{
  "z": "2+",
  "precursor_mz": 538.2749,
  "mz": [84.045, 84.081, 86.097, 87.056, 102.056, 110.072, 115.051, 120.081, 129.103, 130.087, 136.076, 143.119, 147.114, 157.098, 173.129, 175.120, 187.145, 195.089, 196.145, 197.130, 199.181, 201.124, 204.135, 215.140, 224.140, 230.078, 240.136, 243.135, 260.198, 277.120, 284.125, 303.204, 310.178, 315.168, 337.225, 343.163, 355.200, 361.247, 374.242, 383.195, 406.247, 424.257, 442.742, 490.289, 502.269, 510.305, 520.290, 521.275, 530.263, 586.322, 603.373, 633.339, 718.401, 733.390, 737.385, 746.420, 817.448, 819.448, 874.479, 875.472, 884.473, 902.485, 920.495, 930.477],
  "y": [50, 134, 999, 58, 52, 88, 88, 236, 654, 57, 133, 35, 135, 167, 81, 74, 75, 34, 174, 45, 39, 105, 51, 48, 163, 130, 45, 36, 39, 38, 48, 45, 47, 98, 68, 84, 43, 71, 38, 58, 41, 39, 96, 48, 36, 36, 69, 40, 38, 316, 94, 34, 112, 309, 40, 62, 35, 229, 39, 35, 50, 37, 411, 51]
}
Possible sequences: no reliable match

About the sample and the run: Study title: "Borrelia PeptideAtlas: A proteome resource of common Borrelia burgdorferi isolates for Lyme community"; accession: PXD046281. The sample originates from Borreliella burgdorferi. Sample details: run type: fraction series; strain: B31-5A4; extract: total proteome, high pH reversed-phase fractionation; fraction: fraction 9.